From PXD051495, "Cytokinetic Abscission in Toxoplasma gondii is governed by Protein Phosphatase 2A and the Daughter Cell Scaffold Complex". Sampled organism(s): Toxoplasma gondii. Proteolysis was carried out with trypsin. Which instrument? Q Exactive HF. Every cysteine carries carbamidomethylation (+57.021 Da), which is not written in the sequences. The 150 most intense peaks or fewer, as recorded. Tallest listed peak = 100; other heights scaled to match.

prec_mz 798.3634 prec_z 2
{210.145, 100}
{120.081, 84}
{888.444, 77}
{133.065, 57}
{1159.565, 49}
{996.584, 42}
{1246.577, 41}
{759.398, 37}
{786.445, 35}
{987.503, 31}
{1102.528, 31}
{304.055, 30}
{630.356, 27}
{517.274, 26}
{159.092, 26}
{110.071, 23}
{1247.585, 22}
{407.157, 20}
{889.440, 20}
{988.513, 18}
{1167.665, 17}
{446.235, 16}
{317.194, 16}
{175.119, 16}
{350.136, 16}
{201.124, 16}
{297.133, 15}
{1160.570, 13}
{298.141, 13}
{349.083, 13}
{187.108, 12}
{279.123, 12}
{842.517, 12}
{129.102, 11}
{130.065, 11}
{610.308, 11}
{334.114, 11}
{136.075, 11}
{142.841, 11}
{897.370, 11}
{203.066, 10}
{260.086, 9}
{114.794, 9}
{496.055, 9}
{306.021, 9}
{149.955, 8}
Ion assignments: 120.08 [imm F], 175.12 [y1], 203.07 [b2], 260.09 [internal-SGD], 317.19 [y3], 350.14 [b3], 407.16 [internal-DFSG], 446.24 [y4], 517.27 [y5], 630.36 [y6], 759.40 [y7], 888.44 [y8], 889.44 [y8 iso1], 987.50 [y9], 988.51 [y9 iso1], 1102.53 [y10], 1159.57 [y11], 1160.57 [y11 iso1], 1246.58 [y12], 1247.59 [y12 iso1]
Matches:
- SDFSGDVEELAEAAR [very strong]
Modified residues: none; Elemental formula: C66H102N18O28; Calculated mass: 1594.7111 Da; Precursor mass error: +0.7 ppm; Cleavages seen: 12 of 14; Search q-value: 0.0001; Residues the ladder does not order: S1-D2